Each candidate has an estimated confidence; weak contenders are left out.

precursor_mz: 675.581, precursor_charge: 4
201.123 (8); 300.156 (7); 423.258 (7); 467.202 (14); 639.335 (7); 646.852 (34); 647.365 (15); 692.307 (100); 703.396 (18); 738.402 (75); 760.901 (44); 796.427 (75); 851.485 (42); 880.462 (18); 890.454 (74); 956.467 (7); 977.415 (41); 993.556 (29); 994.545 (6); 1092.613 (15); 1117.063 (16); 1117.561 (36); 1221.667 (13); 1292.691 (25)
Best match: ANSGHPGAPMGMADIAEVLWRDYLK
Estimated probability: 99%
Molecular formula: C119H183N33O35S2 | Monoisotopic mass: 2698.2996 Da | Intensity explained: 78% | Bond coverage: 13 of 24 | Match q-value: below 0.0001 | Protein match: Transketolase (tktA, Q88D62) | Organism: Pseudomonas putida | Neutral mass: 2698.295 Da | Residues whose order the peaks leave open: A1-H5, P6-A8, P9-M10, W20-D22, Y23-K25
Assignments: 692.307: b8, 796.427: y13²⁺, 890.454: y15²⁺, 760.901: y12²⁺, 977.415: b11, 1117.561: y20²⁺ 13C, 646.852: y10²⁺, 993.556: y7, 1292.691: y10, 880.462: y6, 703.396: y11²⁺, 1117.063: y20²⁺, 1092.613: y8, 467.202: b5, 1221.667: y9, 300.156: internal ADI, 423.258: y3

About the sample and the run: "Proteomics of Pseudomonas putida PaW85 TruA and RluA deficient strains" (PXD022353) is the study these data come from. Origin (species): Pseudomonas putida KT2440. The proteins were cleaved with trypsin. MS instrument: LTQ Orbitrap XL.